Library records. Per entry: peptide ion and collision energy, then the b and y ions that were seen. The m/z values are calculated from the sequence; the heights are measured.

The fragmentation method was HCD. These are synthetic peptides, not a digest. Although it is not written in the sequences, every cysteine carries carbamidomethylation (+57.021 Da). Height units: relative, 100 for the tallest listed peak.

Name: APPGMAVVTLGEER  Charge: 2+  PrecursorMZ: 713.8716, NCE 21
169.097: 37.5 b2
175.119: 3.8 y1
454.212: 16.7 b5
490.226: 14.7 y4
525.249: 17.1 b6
624.317: 19.5 b7
629.827: 58.3 y12^2
678.353: 92.2 y13^2
704.357: 49.8 y6
723.386: 15.1 b8
803.426: 32.5 y7
902.494: 22.2 y8
937.518: 13.4 b10
973.531: 27.3 y9
1161.593: 5.7 y11
1258.646: 100.0 y12

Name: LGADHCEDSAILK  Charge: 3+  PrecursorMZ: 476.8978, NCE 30
147.113: 17.8 y1
171.113: 6.6 b2
242.150: 0.2 b3
247.622: 0.3 b5^2
260.197: 19.6 y2
357.177: 0.2 b4
373.281: 3.4 y3
444.318: 1.5 y4
449.672: 0.8 b8^2
468.229: 0.8 y8^2
493.188: 0.6 b9^2
494.236: 0.7 b5
528.706: 1.0 b10^2
531.350: 6.7 y5
536.758: 18.9 y9^2
594.272: 8.7 y10^2
629.790: 13.1 y11^2
646.377: 3.7 y6
658.301: 100.0 y12^2
775.420: 5.0 y7
898.336: 0.5 b8
935.450: 10.7 y8
985.368: 0.2 b9
1056.405: 17.4 b10
1072.509: 1.1 y9
1169.489: 4.9 b11
1187.536: 0.8 y10

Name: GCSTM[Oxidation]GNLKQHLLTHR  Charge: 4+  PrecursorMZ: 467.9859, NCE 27
175.119: 5.3 y1
218.059: 16.4 b2
305.091: 0.6 b3
312.178: 0.7 y2
320.200: 3.2 y5^2
388.730: 4.3 y6^2
413.226: 10.5 y3
439.590: 4.5 y11^3
452.759: 0.6 y7^2
488.602: 16.0 y12^3
516.807: 5.0 y8^2
522.284: 22.3 y13^3
526.310: 23.1 y4
551.295: 100.0 y14^3
573.349: 2.8 y9^2
615.771: 2.3 b11^2
630.370: 3.3 y10^2
639.394: 7.2 y5
658.881: 23.3 y11^2
732.399: 15.6 y12^2
776.453: 1.8 y6
904.511: 1.5 y7

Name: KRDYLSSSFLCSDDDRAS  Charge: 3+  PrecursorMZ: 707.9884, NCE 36
106.050: 4.0 y1
177.087: 2.8 y2
285.203: 2.4 b2
333.188: 33.0 y3
382.208: 4.2 b6^2
400.230: 5.3 b3
425.725: 5.7 b7^2
448.215: 56.0 y4
463.169: 12.5 y8^2
469.241: 8.6 b8^2
542.775: 6.7 b9^2
563.242: 31.4 y5
599.317: 5.3 b10^2
676.378: 12.1 b5
678.269: 30.8 y6
763.410: 9.6 b6
765.301: 88.6 y7
850.442: 3.1 b7
925.332: 100.0 y8
937.474: 13.3 b8
1038.416: 28.5 y9
1084.542: 18.8 b9
1185.484: 4.0 y10
1197.626: 5.5 b10

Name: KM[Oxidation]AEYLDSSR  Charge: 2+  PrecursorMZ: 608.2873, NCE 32
175.119: 8.5 y1
262.151: 3.0 y2
276.138: 12.5 b2
289.151: 0.4 y5^2
347.175: 2.8 b3
349.183: 54.6 y3
370.682: 0.3 y6^2
434.199: 0.4 b7^2
464.210: 16.5 y4
476.217: 5.2 b4
544.240: 3.6 y9^2
577.294: 24.7 y5
639.281: 2.6 b5
740.357: 43.7 y6
752.365: 2.1 b6
867.392: 6.2 b7
869.400: 28.4 y7
940.437: 100.0 y8
954.424: 0.4 b8
1041.456: 0.6 b9
1087.472: 27.9 y9

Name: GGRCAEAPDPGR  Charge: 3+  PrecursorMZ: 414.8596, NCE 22
165.100: 3.1 y3^2
175.119: 2.0 y1
251.613: 1.4 b5^2
271.140: 100.0 y5^2
306.659: 10.9 y6^2
316.134: 12.5 b6^2
329.193: 75.0 y3
351.653: 37.3 b7^2
400.179: 6.3 b8^2
431.182: 1.8 b4
444.220: 10.7 y4
502.219: 7.6 b5
541.273: 73.8 y5
612.310: 10.6 y6
631.262: 32.8 b6
702.299: 55.6 b7
741.353: 1.7 y7
914.378: 1.3 b9